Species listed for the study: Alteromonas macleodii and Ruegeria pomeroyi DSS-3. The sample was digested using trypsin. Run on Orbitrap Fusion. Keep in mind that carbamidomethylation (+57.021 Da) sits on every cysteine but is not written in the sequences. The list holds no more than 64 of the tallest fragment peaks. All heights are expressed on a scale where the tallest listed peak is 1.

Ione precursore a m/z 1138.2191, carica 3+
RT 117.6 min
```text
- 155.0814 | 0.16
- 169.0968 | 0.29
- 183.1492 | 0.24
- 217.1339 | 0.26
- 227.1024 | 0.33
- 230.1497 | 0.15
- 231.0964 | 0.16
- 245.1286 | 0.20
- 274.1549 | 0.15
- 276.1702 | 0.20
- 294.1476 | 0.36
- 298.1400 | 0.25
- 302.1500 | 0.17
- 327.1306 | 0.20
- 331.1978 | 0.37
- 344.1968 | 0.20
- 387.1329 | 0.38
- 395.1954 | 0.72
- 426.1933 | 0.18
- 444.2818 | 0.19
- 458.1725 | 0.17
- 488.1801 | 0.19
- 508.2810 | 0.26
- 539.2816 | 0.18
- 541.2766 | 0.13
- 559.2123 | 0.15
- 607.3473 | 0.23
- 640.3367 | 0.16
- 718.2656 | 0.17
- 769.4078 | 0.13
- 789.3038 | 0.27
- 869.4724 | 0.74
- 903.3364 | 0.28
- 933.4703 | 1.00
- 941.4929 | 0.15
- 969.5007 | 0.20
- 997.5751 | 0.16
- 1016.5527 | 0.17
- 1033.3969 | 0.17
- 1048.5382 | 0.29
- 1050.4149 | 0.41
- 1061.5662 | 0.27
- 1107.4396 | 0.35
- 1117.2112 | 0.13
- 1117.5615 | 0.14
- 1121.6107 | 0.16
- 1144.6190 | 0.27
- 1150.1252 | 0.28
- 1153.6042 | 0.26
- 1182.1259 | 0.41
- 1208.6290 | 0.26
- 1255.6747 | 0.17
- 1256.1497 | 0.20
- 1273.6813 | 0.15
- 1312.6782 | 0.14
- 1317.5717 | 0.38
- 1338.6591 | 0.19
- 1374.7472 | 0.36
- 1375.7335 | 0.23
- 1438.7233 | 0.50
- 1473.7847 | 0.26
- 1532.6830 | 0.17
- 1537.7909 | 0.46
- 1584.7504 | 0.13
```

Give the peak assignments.
294.1476 [y2], 395.1954 [y3], 508.2810 [y4], 607.3473 [y5], 933.4703 [y8], 1061.5662 [y9], 1208.6290 [y10], 1438.7233 [y12], 1537.7909 [y13], 769.4078 [y13(2+)], 969.5007 [y17(2+)], 1048.5382 [y19(2+)], 1153.6042 [y21(2+)], 1182.1259 [y22(2+)], 1255.6747 [y23(2+)], 1312.6782 [y24(2+)], 169.0968 [b2], 298.1400 [b3], 458.1725 [b4], 559.2123 [b5], 789.3038 [b7], 903.3364 [b8], 1050.4149 [b9], 1107.4396 [b10], 1317.5717 [b12], 1532.6830 [b15], 230.1497 [y2-64], 331.1978 [y3-64], 444.2818 [y4-64], 869.4724 [y8-64], 1273.6813 [y11-64], 1473.7847 [y13-64], 1121.6107 [y21-64(2+)], 1144.6190 [y21-18(2+)], 1150.1252 [y22-64(2+)], 1033.3969 [b9-17], 155.0814 [int. GP], 217.1339 [int. PF-28], 227.1024 [int. PE], 231.0964 [int. TE], 245.1286 [int. PF], 276.1702 [int. FK], 302.1500 [int. FGP], 327.1306 [int. PND], 344.1968 [int. PFV], 387.1329 [int. PEC], 488.1801 [int. PECT], 539.2816 [int. PNDVI], 718.2656 [int. PECTTE]

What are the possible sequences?
APECTTENFGPIGTGPFVVTEFKPNDVITM[Oxidation]K (confidence 99%)